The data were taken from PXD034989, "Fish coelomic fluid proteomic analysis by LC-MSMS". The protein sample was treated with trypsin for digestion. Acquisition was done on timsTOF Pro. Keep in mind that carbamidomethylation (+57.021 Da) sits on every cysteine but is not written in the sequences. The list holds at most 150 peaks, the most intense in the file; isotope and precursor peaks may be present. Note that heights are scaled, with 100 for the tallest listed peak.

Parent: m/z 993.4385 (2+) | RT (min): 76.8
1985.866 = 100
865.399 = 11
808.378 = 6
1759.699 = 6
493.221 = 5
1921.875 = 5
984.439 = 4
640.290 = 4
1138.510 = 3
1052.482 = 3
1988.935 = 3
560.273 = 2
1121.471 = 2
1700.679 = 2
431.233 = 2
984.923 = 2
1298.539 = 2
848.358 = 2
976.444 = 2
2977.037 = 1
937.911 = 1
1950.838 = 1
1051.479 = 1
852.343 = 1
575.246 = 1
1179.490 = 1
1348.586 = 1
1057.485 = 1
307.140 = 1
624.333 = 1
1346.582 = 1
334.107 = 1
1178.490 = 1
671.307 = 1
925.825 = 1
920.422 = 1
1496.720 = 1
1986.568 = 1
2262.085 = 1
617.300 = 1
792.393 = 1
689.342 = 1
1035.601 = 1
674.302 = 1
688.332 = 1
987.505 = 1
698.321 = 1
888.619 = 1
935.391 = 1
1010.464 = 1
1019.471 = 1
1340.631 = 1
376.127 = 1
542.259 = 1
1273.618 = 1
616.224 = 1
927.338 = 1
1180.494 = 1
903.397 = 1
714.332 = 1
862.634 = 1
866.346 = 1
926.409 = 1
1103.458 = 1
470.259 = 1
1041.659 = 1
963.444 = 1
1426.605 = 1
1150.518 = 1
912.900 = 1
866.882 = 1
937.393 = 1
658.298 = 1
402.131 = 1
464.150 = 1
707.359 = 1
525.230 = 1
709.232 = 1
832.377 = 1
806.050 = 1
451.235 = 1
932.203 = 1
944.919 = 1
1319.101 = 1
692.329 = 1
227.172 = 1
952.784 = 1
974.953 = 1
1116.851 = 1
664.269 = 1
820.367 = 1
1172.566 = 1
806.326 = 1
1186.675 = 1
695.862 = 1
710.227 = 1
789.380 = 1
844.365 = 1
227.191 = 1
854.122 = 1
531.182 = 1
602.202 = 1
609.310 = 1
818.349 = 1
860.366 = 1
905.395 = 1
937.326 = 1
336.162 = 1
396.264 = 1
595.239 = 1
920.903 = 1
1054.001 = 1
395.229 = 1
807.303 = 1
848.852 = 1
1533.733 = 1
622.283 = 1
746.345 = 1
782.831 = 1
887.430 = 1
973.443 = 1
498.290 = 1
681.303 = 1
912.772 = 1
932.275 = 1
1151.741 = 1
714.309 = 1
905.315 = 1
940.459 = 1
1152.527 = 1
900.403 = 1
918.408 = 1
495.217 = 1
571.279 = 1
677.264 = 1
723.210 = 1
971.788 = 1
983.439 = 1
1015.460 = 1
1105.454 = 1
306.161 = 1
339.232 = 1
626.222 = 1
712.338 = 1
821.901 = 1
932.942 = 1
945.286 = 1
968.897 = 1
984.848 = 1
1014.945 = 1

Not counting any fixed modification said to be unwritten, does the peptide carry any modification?
Yes, list oxidation on M4.

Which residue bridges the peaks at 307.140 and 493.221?
Taking the difference yields 186.081, in agreement with tryptophan (W), residue mass 186.079.

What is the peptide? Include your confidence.
LLGM[+15.9949]EQCSWGPAFWCK
Probability correct: 99%

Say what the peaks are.
ion	m/z
b2	227.172
y2	307.140
int(GM[+15.9949]E)	334.107
int(QCS)	376.127
b4	431.233
y3	493.221
b5-H2O	542.259
b5	560.273
y4-H2O	622.283
b6-CH4SO	624.333
y4	640.290
b6-NH3	671.307
b6	688.332
y6	808.378
a7	820.367
b7	848.358
y7	865.399
b8	935.391
precursor-H2O^2	984.439
precursor-NH3^2	984.923
y8	1051.479
b9-H2O	1103.458
b9	1121.471
y9	1138.510
b10	1178.490
b10 13C	1179.490
b10 13C2	1180.494
y10	1298.539
b12	1346.582
y11	1426.605
y14	1759.699
precursor	1985.866

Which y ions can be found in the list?
y2, y3, y4, y6, y7, y8, y9, y10, y11 and y14.

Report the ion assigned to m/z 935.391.
m/z: 935.391 | Ion: b8 | Description: the first 8 residues (LLGMEQCS), charge 1+

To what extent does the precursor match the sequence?
Error -0.5 ppm vs. calculated m/z 993.4390.

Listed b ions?
b2, b4, b5, b6, b7, b8, b9, b10 and b12.